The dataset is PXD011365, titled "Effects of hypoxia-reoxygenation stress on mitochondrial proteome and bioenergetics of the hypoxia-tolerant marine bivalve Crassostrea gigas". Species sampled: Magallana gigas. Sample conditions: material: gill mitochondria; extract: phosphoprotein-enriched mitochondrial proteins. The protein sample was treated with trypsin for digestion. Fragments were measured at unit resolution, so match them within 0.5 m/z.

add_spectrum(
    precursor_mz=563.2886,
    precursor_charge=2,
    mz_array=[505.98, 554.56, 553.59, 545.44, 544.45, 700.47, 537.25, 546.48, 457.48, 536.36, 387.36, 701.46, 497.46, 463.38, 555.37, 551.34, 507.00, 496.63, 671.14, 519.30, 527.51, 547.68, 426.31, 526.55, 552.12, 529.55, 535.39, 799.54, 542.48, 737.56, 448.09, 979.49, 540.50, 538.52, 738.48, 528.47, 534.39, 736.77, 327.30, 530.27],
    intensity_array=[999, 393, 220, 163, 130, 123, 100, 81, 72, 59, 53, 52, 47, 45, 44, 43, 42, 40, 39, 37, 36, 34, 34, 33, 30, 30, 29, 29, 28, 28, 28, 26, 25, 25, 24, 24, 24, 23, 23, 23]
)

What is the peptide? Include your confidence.
DPNVHSMVVK
Confidence: good, 95%

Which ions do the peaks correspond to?
mz,ion
700.47,y6
799.54,y7
505.98,y9(2+)
426.31,b4
979.49,b9
545.44,b5-H2O or y5-H2O
554.56,precursor-H2O(2+)
701.46,y6 13C